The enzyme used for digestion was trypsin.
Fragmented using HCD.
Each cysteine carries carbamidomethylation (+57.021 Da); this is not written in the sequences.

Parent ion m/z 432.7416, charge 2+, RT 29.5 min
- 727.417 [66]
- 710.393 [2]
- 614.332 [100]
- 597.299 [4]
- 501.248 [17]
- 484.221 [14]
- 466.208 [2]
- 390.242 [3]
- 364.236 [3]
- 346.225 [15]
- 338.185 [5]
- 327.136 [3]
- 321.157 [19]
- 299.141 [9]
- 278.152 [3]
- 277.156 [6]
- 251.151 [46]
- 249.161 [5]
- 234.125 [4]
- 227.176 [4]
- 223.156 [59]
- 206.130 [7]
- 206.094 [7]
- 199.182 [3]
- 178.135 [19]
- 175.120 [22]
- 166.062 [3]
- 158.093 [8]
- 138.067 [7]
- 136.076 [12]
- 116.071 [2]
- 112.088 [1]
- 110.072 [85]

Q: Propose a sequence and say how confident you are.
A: HLIYYR
Est. probability: 99%
Alternatives: n/a

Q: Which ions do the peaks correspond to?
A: 110.072 = immonium H | 112.088 = immonium R-NH3 | 136.076 = immonium Y | 158.093 = y1-NH3 | 175.120 = y1 | 199.182 = internal-LI-CO | 223.156 = a2 | 227.176 = internal-LI | 249.161 = internal-IY-CO | 251.151 = b2 | 277.156 = internal-IY | 299.141 = internal-YY-CO | 321.157 = y2-NH3 | 327.136 = internal-YY | 338.185 = y2 | 346.225 = b3-H2O | 364.236 = b3 | 390.242 = internal-LIY | 484.221 = y3-NH3 | 501.248 = y3 | 614.332 = y4 | 710.393 = y5-NH3 | 727.417 = y5